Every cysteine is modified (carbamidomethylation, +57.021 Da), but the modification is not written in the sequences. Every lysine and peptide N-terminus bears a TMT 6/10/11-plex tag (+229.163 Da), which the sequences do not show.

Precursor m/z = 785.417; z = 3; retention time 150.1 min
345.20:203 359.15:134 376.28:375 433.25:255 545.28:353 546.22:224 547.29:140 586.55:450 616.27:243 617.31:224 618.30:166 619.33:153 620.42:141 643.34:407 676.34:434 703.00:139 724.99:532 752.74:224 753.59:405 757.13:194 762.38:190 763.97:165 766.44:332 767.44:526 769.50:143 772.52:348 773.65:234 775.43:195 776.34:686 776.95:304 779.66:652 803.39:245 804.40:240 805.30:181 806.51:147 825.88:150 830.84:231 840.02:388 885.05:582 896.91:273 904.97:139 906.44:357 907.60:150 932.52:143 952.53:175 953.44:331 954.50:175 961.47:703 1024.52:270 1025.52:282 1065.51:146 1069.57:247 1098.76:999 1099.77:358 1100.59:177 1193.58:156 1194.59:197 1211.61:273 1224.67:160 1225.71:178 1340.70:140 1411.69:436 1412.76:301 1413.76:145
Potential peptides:
* QLDREMLGLYTENEGK [secure]
PTMs: only the fixed ones
Calculated mass: 2353.2353 Da
Matched intensity: 36%
Backbone bonds with an ion: 8 of 15
Species: Rattus norvegicus
Order not shown by the fragments: Q1-D3, R4-L9
Marked peaks: 961.47 is b14^2, 779.66 is p-H2O^3, 885.05 is y13^2, 724.99 is b10^2, 586.55 is b3 or b8^2, 676.34 is y4, 643.34 is b9^2, 840.02 is b12^2, 376.28 is y1, 906.44 is y6, 766.44 is b11-H2O^2, 896.91 is b13^2, 433.25 is y2, 1069.57 is y7, 775.43 is b11^2, 952.53 is b14-H2O^2, 907.60 is y6 iso1, 359.15 is y1-NH3

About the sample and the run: Sample source (organism): Rattus norvegicus. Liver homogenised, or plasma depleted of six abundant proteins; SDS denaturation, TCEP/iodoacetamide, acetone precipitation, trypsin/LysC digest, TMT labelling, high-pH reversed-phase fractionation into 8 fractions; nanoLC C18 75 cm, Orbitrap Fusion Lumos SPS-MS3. Protein digestion was performed with trypsin. Instrument and fragmentation method: Orbitrap Fusion Lumos, CID. The fragment scans are low resolution (about ±0.5 m/z).